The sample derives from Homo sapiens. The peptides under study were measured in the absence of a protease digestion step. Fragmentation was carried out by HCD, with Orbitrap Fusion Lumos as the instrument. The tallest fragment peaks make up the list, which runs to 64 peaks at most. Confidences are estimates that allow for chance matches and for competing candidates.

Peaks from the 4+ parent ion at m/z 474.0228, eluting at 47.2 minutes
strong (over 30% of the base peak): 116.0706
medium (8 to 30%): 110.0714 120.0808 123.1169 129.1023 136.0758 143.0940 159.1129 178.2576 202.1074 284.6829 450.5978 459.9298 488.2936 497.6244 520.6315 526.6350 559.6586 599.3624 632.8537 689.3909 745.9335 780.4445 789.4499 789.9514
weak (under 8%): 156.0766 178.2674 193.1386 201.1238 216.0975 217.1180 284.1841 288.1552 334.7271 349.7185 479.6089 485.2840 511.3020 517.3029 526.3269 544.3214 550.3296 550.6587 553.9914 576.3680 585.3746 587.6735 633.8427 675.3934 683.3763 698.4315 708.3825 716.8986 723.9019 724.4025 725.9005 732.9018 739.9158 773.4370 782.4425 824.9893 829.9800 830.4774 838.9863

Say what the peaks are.
y1 +P at 116.0706, y2 +T at 217.1180, b5 at 599.3624, b6 +V at 698.4315, b6^2 at 349.7185, b10^2 at 632.8537, b11^2 +L at 689.3909, b11^3 at 459.9298, b12^2 +I at 745.9335, b12^3 at 497.6244, b13^2 +S at 789.4499, b13^3 at 526.6350, b14^2 +V at 838.9863, b14^3 at 559.6586, b13-18^2 at 780.4445, b14-18^2 at 829.9800, b14-17^2 at 830.4774, int. IS at 201.1238, int. SVT at 288.1552, immonium H at 110.0714, b13^2 M+1 at 789.9514

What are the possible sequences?
SNRIKVWKDHLISVTP (99%)

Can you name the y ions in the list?
y1 and y2.

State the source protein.
Inter-alpha-trypsin inhibitor heavy chain H5 (ITIH5, Q86UX2), residues 337 to 352.